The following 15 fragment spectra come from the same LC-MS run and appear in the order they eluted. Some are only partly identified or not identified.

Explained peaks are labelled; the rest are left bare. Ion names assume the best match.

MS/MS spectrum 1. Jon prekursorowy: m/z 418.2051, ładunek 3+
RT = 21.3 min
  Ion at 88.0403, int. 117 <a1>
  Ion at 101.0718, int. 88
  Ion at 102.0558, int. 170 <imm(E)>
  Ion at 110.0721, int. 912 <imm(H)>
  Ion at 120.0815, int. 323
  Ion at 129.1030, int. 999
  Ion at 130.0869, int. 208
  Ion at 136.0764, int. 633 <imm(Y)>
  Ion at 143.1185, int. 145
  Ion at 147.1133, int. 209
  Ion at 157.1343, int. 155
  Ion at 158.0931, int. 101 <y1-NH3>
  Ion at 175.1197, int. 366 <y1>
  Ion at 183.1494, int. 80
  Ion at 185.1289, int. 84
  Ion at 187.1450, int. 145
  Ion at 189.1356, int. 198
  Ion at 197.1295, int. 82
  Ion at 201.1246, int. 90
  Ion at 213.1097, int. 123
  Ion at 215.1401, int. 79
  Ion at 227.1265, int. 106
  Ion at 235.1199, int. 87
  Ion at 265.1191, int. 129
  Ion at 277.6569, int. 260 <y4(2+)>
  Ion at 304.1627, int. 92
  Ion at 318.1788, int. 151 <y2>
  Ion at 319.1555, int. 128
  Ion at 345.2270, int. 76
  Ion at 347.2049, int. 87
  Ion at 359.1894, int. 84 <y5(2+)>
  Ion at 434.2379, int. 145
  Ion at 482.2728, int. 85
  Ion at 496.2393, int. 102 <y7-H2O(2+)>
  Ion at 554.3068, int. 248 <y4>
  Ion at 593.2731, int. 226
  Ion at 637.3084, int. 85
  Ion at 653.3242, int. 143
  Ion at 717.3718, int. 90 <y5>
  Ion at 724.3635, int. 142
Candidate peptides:
  DKEYYHVE[Methyl]R (0.85)
Formula: C56H81N15O18 | Theoretical neutral mass: 1251.5884 Da | Observed mass: 1251.593 Da | Order not shown by the fragments: D1-Y4, H6-V7

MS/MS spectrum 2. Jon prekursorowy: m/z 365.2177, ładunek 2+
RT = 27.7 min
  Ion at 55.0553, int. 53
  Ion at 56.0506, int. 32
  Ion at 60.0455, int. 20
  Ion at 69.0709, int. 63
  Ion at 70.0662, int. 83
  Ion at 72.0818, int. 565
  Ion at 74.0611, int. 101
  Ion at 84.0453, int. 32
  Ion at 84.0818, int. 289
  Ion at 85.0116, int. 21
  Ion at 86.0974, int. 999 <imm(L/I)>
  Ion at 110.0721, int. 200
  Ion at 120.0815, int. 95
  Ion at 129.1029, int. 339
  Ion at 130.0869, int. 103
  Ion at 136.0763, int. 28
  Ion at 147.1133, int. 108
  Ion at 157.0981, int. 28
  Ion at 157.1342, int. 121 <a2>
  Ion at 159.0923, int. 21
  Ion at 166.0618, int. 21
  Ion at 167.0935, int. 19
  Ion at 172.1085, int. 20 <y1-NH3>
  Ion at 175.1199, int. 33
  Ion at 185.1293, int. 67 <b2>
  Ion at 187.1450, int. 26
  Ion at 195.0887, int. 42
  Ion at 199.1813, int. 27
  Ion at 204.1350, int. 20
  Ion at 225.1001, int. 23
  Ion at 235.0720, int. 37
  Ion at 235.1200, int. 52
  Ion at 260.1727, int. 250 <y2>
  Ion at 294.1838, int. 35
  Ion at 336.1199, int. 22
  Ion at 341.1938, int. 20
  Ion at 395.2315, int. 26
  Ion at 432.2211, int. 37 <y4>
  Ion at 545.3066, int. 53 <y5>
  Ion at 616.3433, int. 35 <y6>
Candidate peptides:
  IAIGDAR[Methyl] (0.65)
Observed mass: 728.421 Da

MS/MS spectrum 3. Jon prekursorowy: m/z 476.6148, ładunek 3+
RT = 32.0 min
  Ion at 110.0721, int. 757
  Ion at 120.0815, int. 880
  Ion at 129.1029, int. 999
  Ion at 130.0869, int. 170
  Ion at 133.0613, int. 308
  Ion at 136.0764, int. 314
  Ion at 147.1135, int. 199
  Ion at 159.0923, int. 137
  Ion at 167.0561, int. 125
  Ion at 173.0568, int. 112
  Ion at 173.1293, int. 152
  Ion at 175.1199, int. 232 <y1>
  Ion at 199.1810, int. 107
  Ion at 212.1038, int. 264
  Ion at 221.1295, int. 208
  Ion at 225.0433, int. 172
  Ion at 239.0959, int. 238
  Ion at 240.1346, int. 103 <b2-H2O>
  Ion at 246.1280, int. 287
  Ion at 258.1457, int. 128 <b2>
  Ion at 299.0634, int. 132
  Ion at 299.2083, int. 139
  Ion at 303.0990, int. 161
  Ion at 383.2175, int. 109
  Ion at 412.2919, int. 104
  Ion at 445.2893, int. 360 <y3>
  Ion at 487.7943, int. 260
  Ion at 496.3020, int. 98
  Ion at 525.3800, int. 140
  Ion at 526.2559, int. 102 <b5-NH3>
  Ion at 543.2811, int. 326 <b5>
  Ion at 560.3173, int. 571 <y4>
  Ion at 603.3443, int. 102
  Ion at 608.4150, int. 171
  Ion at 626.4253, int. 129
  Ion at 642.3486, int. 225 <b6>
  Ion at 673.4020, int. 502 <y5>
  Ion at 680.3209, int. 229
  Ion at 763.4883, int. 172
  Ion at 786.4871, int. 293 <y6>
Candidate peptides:
  KEDGIVLIDQK[Methyl]R (0.85)
Formula: C62H110N18O20 | Theoretical neutral mass: 1426.8144 Da | Observed mass: 1426.823 Da | Order not shown by the fragments: K1-E2, D3-I5, Q10-K11

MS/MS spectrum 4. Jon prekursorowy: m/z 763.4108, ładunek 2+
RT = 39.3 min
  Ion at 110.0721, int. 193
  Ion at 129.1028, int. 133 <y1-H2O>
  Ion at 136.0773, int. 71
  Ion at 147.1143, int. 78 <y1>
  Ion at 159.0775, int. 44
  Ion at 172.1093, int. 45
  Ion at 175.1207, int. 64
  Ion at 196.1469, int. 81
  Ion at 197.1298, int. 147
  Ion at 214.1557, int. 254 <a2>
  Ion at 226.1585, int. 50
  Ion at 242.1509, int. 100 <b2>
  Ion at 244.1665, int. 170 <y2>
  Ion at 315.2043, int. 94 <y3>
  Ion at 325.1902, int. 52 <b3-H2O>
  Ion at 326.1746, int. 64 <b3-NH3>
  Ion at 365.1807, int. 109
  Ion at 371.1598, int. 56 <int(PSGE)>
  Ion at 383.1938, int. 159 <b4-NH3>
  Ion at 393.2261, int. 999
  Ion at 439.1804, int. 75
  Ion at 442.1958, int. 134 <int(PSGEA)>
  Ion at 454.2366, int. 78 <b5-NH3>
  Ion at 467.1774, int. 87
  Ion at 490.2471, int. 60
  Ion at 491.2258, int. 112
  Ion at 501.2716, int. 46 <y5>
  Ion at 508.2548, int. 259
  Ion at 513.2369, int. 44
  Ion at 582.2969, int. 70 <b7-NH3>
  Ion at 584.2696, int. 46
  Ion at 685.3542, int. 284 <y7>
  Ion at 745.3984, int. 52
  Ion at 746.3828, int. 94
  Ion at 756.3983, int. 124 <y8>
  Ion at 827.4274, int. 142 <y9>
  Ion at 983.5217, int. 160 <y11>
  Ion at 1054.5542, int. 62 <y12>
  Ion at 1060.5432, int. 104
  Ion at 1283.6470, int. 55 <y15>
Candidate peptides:
  QLTGAAGVAAPSGEAPK at M+1 (0.99)
Formula: C65H109N19O23 | Theoretical neutral mass: 1523.7944 Da | Observed mass: 1524.807 Da (M+1 peak) | Order not shown by the fragments: Q1-L2, T3-A5, G7-V8, P11-S12, G13-E14

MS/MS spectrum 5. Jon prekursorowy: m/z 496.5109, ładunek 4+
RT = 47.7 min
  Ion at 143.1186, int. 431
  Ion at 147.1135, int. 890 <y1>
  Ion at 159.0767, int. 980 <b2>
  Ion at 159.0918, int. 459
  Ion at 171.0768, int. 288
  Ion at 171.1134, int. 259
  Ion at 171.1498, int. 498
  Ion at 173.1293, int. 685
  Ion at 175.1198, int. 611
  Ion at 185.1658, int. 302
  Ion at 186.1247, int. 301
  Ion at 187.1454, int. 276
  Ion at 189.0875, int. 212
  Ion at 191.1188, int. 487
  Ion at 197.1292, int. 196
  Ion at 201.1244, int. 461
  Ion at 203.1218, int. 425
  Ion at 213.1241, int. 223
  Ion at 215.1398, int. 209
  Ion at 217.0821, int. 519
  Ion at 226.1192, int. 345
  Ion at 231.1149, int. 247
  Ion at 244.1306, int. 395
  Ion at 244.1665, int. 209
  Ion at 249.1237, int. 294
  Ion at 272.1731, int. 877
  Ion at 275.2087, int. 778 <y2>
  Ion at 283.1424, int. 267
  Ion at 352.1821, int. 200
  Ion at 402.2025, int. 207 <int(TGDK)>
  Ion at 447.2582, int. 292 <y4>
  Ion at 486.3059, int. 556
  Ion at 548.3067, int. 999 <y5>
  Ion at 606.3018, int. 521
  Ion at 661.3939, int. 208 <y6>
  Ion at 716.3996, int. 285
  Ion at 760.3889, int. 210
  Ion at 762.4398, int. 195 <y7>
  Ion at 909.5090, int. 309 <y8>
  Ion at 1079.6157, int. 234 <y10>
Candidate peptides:
  SAVTDEN[Deamidated]GKAVFTITGDKK at M+1 (0.90)
Formula: C85H140N22O32 | Theoretical neutral mass: 1981.0004 Da | Observed mass: 1982.014 Da (M+1 peak) | Order not shown by the fragments: S1-A2, V3-K9, A10-V11, G16-D17

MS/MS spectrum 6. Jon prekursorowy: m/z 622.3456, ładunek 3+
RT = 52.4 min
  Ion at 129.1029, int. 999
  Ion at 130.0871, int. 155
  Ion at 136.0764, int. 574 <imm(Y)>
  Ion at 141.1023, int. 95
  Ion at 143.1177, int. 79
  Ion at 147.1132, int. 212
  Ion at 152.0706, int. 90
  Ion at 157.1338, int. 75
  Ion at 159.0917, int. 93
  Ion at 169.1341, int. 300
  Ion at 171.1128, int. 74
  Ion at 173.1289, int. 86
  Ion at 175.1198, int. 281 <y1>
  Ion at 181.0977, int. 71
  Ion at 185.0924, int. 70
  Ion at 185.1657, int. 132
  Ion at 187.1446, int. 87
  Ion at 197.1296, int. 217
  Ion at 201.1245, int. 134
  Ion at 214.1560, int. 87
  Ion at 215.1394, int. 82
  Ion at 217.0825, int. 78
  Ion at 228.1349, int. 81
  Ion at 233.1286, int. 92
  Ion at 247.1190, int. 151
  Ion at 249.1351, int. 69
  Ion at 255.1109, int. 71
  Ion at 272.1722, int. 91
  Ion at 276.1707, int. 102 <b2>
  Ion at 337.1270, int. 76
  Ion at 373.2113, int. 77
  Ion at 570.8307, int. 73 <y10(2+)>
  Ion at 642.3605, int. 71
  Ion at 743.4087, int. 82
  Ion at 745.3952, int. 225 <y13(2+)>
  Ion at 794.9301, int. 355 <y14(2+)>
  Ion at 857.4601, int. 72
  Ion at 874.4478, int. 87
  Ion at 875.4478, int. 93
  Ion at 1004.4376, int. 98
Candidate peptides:
  FKVYADETRPLLQGAR at M+1 (0.85)
Formula: C84H134N24O24 | Theoretical neutral mass: 1863.0003 Da | Observed mass: 1864.015 Da (M+1 peak) | Order not shown by the fragments: F1-K2, Y4-D6, E7-A15

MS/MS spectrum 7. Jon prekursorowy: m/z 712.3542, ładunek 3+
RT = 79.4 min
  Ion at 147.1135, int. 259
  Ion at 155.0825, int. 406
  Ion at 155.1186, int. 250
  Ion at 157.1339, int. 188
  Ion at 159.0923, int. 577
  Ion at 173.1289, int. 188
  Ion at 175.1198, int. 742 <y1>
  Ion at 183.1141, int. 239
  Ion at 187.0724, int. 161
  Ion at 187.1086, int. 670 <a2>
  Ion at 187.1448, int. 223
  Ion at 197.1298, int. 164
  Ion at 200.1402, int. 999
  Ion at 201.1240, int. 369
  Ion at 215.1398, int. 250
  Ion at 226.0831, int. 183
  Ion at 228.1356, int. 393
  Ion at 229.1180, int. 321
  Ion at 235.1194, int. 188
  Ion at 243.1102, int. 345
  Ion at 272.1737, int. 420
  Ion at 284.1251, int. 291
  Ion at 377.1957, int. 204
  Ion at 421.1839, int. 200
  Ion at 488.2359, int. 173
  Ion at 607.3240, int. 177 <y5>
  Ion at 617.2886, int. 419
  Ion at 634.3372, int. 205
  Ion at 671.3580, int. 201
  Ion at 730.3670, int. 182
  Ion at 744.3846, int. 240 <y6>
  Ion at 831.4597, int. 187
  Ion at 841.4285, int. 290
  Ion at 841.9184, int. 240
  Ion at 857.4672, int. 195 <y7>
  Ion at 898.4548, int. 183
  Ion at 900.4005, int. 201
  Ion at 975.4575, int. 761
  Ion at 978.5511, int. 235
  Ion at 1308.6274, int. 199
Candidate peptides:
  DVQYDN[Deamidated]LSDKVLHVDFAR (0.50)
  DVQ[Deamidated]YDNLSDKVLHVDFAR (0.05)
Observed mass: 2134.041 Da

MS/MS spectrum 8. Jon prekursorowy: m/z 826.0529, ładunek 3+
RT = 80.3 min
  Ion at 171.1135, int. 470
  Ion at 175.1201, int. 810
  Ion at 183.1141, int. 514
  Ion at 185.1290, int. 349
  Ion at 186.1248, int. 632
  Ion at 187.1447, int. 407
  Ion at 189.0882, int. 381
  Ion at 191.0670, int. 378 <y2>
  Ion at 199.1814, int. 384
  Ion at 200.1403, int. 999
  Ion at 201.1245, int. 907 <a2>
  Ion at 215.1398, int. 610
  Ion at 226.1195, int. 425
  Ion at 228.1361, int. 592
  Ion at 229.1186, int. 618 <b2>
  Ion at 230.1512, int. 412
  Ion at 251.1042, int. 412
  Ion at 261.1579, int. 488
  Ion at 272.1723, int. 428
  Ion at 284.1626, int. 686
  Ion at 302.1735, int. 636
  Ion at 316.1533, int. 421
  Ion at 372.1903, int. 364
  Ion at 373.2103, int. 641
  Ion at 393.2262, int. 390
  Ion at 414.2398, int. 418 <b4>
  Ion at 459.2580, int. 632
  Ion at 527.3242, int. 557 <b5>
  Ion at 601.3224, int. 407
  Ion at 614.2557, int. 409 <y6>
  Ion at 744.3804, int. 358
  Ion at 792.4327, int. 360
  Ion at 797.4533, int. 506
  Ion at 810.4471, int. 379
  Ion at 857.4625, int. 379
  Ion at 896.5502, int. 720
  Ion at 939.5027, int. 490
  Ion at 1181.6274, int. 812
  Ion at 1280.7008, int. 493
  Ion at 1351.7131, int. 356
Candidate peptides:
  IDGKLPNMDAVDYTLESHGQTGD (0.60)
Observed mass: 2475.137 Da

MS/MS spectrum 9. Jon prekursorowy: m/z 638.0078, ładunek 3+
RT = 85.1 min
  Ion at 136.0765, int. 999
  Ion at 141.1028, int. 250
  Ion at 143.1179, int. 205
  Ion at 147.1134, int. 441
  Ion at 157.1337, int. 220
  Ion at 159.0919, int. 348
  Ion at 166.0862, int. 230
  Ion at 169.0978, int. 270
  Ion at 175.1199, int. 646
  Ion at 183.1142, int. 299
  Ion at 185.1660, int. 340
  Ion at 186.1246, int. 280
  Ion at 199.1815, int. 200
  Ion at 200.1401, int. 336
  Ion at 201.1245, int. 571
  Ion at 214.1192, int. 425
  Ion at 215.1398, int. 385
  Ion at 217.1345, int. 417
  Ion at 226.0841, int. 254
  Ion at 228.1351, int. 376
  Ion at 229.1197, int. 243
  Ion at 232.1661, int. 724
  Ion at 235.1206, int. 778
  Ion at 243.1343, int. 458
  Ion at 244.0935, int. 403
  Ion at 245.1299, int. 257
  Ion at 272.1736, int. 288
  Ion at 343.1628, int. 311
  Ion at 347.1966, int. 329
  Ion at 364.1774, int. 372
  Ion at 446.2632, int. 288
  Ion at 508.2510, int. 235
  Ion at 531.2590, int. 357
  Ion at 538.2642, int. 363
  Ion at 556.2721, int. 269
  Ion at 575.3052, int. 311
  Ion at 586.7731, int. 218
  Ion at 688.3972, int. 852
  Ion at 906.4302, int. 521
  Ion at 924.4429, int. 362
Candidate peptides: no reliable match
Observed mass: 1911.002 Da

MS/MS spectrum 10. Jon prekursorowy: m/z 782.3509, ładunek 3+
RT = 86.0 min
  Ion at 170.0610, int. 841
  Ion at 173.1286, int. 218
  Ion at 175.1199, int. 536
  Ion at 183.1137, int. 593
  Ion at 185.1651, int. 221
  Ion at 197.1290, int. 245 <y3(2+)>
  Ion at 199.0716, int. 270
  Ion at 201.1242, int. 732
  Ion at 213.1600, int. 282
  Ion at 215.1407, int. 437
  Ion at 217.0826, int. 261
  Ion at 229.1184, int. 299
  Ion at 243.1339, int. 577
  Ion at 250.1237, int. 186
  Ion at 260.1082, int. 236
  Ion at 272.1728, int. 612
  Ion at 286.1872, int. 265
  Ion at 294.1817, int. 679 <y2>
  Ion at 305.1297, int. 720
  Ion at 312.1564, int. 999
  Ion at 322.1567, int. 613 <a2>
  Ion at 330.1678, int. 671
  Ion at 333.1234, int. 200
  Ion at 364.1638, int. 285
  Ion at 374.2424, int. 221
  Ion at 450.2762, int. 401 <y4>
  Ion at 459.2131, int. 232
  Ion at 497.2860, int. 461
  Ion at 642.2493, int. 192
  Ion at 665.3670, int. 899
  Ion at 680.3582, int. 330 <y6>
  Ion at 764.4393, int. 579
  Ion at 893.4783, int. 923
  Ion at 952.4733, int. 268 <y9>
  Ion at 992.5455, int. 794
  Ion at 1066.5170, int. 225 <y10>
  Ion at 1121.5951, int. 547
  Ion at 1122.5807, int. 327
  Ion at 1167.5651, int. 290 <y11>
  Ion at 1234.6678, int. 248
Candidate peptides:
  WYDPEHYWTNGSQTEGVFK at M+1 (0.90)
Formula: C109H142N26O33 | Theoretical neutral mass: 2343.0233 Da | Observed mass: 2344.031 Da (M+1 peak) | Order not shown by the fragments: W1-W8, G11-Q13, T14-E15, F18-K19

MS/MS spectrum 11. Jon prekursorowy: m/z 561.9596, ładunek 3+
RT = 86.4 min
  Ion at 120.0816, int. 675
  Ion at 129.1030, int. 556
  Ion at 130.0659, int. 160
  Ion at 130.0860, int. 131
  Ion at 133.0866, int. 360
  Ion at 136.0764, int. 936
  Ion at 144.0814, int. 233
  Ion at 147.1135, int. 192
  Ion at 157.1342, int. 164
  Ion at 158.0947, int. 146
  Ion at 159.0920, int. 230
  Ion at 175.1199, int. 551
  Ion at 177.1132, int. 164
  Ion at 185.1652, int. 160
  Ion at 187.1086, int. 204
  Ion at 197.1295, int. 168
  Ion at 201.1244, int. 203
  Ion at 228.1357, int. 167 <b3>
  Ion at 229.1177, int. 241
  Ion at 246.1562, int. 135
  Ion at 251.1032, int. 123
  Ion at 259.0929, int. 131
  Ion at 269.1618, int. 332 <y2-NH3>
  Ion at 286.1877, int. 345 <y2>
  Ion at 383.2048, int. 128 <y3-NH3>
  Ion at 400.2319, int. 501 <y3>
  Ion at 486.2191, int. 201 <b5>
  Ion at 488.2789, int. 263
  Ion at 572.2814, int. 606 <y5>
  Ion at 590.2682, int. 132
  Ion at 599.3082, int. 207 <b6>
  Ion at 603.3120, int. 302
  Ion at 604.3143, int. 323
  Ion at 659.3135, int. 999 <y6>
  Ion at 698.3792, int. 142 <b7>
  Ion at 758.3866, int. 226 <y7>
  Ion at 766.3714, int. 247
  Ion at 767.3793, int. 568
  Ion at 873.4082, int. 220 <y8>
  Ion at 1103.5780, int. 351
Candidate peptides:
  AGVEEIVLDVSGDNPR[Methyl] (0.75)
Observed mass: 1682.857 Da

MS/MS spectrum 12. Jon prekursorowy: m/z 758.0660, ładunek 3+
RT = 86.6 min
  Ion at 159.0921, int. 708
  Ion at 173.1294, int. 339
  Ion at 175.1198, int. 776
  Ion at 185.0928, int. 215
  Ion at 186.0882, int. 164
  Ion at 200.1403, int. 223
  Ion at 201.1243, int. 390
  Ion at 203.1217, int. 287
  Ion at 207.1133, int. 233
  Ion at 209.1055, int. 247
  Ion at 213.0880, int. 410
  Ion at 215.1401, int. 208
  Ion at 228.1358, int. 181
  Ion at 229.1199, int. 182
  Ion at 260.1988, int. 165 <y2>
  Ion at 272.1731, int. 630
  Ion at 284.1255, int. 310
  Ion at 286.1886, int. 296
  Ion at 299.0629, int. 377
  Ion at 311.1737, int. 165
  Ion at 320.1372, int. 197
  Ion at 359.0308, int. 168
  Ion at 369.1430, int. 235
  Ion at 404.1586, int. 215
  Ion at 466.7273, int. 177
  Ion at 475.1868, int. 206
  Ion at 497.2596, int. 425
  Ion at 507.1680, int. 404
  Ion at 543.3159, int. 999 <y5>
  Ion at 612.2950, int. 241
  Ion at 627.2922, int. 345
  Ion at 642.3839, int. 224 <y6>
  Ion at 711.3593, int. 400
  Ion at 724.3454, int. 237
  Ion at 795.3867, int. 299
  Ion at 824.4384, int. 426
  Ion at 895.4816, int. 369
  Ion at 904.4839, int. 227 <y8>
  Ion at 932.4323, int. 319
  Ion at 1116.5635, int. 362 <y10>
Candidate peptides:
  MKSPVNLSIGQPDFDVPGEIK at M+1 (0.90)
Formula: C101H163N25O32S | Theoretical neutral mass: 2270.1617 Da | Observed mass: 2271.176 Da (M+1 peak) | Order not shown by the fragments: M1-Q11, P12-D13, F14-D15, P17-E19, I20-K21

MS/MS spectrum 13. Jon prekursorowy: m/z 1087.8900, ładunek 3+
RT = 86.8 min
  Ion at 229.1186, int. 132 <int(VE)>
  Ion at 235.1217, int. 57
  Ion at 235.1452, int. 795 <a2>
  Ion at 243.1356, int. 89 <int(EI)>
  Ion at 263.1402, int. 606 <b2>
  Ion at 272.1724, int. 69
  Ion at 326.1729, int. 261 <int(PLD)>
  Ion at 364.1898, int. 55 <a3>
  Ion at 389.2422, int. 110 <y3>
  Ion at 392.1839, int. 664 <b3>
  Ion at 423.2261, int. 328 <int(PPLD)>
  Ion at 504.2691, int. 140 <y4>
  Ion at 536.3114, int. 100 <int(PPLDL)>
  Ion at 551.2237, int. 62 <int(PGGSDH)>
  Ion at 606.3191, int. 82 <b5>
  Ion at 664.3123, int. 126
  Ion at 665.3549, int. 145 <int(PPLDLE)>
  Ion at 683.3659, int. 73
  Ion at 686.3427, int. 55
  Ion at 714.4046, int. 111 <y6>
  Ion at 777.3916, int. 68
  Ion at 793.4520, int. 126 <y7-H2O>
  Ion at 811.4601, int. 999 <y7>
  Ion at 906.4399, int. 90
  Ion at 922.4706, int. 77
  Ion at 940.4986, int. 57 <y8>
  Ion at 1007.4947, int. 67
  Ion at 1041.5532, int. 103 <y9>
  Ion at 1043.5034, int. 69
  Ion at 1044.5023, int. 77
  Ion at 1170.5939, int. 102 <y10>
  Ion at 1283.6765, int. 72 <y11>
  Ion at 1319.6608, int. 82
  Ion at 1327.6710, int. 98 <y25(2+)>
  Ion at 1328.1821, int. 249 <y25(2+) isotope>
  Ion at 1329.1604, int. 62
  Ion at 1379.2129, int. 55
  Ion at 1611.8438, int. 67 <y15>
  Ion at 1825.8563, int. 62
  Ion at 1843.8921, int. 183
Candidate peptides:
  YVEITPGGSDHIIEHGGTLIETEPPLDLEK at M+2 (0.90)
Formula: C145H227N35O50 | Theoretical neutral mass: 3258.6296 Da | Observed mass: 3260.648 Da (M+2 peak) | Order not shown by the fragments: Y1-V2, I4-T5, P6-H15, G16-L19, P25-L26, L28-K30

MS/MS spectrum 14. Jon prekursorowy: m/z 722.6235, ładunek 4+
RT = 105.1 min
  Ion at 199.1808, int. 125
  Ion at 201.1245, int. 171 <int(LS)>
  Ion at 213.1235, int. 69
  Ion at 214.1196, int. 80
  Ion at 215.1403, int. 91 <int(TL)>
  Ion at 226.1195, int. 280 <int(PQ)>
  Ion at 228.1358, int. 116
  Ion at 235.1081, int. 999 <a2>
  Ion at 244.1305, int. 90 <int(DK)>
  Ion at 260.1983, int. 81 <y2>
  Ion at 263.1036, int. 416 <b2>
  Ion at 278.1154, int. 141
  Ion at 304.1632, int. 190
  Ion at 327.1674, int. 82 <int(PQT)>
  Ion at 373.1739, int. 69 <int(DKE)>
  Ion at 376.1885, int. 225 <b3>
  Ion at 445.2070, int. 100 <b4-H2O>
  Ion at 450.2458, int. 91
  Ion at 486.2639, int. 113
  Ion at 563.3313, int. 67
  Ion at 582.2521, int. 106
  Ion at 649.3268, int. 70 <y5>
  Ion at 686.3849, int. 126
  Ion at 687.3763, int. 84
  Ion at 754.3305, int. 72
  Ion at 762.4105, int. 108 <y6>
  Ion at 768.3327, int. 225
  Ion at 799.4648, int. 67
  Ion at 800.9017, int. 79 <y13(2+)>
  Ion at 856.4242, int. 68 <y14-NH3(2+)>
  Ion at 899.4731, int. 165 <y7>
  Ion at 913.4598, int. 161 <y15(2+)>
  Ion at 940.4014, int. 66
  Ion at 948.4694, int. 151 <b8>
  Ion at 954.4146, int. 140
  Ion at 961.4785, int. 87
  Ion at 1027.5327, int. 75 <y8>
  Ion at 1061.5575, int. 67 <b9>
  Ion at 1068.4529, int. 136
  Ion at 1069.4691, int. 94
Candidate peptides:
  DFLSIDKELPQTEETLQHLEEMLK at M+1 (0.90)
Formula: C127H204N30O44S | Theoretical neutral mass: 2885.4368 Da | Observed mass: 2886.465 Da (M+1 peak) | Order not shown by the fragments: D1-F2, S4-E8, P10-Q11, T12-L16, E20-M22, L23-K24

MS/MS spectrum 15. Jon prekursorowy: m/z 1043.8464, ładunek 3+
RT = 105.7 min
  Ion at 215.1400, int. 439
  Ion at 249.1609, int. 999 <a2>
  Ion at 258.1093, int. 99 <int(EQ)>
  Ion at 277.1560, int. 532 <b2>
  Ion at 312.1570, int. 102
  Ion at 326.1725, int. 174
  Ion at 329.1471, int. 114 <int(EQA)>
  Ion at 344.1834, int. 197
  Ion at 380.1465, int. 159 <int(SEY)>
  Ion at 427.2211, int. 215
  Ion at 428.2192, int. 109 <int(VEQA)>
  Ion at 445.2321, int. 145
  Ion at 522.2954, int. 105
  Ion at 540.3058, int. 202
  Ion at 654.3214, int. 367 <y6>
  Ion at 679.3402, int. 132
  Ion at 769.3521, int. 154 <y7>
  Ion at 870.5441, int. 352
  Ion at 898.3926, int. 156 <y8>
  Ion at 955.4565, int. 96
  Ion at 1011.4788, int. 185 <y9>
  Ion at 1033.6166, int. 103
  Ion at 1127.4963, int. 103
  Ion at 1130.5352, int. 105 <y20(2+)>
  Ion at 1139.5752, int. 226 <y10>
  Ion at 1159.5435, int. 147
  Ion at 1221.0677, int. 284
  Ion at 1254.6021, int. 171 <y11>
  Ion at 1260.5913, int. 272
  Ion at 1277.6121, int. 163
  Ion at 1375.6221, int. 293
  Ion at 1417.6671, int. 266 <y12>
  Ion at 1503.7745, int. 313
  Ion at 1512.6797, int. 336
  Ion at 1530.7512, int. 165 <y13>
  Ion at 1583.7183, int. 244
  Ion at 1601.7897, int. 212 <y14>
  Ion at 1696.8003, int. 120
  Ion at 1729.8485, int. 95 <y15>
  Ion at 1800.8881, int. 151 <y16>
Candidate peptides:
  YILSEYVEQAMAQALYDKLEDSTFSGR at M+2 (0.99)
Formula: C139H211N33O47S | Theoretical neutral mass: 3126.4856 Da | Observed mass: 3128.517 Da (M+2 peak) | Order not shown by the fragments: Y1-I2, L3-V7, E8-M11, S22-R27

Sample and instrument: Organisms in this study: Candidatus Kuenenia stuttgartensis and Candidatus Brocadia sapporoensis. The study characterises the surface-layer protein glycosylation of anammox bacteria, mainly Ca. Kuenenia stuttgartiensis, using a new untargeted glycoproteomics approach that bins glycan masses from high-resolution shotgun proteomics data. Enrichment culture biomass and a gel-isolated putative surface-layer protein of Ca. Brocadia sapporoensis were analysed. Experimental condition: material: enrichment culture biomass. Proteins were cut into peptides with trypsin. Instrument: Q Exactive (fragmentation by HCD).